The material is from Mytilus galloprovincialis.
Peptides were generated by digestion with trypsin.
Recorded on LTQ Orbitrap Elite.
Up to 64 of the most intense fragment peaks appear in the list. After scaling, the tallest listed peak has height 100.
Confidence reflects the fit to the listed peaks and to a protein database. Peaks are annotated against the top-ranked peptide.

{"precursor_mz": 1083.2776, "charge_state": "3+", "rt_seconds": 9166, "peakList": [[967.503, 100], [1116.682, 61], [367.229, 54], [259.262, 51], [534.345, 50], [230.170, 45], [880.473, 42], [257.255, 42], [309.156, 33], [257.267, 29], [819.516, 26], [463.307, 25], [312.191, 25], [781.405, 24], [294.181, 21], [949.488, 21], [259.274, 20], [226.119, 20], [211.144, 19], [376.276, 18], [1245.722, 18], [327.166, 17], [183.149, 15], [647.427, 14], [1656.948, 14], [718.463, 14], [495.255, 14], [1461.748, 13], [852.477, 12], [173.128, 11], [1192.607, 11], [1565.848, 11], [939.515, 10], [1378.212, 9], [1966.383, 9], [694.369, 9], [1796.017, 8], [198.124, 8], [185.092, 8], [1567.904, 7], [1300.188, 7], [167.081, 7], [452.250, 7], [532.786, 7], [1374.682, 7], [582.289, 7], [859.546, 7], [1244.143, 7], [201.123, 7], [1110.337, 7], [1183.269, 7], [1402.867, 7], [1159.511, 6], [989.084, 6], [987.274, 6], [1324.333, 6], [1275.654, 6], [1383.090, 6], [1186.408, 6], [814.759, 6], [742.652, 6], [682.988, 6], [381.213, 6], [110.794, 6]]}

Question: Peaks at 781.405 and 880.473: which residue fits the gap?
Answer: That is a gap of 99.068, so it matches valine (V) (residue mass 99.068).

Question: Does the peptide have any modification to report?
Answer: Yes, it has a TMT 6/10/11-plex tag on the N-terminus and a TMT 6/10/11-plex tag on K27.

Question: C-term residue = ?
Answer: Lysine [K].

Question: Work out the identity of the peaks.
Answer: 167.081 is int(SP-18), 173.128 is int(TV-28), 183.149 is int(LP-28), 185.092 is int(SP), 198.124 is int(PQ-28), 201.123 is int(TV), 211.144 is int(LP), 226.119 is int(PQ), 230.170 is tag ion, 294.181 is int(PLT-18), 309.156 is int(PQT-18), 312.191 is int(PLT), 327.166 is int(PQT), 367.229 is b1, 376.276 is y1, 463.307 is y2, 532.786 is b8(2+), 534.345 is y3, 647.427 is y4, 694.369 is b4, 718.463 is y5, 781.405 is b5, 819.516 is y6, 852.477 is a6, 880.473 is b6, 939.515 is a7, 949.488 is b7-18, 967.503 is b7, 1116.682 is y9, 1192.607 is b9, 1245.722 is y10, 1275.654 is b10-18, 1461.748 is b12-18

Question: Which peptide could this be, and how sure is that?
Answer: {"(+229.16)-HPETSVSPQTVSLPLTVEPSLTAIASK(+229.16)": "secure, 99%"}

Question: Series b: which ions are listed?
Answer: b1, b4, b5, b6, b7, b8 and b9.

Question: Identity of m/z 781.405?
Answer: m/z 781.405 is labelled b5, which refers to the first 5 residues (HPETS), charge 1+.

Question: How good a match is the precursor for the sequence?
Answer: Theoretical m/z = 1083.2778, thus error = -0.2 ppm.